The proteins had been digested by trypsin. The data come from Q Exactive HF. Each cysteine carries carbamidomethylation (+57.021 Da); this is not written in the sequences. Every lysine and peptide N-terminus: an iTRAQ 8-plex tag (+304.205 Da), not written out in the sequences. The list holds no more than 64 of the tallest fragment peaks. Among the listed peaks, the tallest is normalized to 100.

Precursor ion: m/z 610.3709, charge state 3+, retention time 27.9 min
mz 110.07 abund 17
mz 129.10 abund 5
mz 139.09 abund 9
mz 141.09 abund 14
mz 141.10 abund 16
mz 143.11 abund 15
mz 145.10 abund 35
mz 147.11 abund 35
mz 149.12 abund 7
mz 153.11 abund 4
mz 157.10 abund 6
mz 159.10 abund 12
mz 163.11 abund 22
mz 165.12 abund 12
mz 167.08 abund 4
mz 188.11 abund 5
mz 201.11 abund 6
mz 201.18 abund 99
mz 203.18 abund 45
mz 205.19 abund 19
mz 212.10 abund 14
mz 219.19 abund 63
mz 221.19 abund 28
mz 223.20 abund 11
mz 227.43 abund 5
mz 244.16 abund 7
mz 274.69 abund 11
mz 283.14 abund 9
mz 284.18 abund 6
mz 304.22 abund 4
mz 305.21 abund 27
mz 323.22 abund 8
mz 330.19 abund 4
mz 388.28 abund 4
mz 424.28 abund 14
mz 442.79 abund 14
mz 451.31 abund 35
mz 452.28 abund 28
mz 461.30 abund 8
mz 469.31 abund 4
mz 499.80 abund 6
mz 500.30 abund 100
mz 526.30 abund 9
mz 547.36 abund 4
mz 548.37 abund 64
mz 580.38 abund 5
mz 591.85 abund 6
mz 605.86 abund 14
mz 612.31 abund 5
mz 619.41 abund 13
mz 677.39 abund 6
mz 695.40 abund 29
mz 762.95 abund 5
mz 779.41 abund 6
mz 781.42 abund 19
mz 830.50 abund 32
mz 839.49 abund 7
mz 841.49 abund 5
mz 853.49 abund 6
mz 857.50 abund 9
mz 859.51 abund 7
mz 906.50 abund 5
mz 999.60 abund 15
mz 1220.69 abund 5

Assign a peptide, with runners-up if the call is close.
FKDPNAPK, 99%

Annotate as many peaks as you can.
y_2^2 = 274.69, internal PNA = 283.14, intact tag = 305.21, a_1 = 424.28, b_2^2 = 442.79, y_1 = 451.31, b_1 = 452.28, b_3^2 = 500.30, y_2 = 548.37, b_5^2 = 605.86, y_3 = 619.41, y_5 = 830.50, b_3 = 999.60

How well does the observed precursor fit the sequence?
The computed m/z is 610.3731; the error is therefore -3.6 ppm.

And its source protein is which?
High mobility group protein B1 (HMGB1, A0A452F540), residues 89 to 96; it is shared, with other genes numbering 3.

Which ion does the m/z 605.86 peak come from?
m/z 605.86 is labelled b_5^2, which refers to the first 5 residues (FKDPN), charge 2+.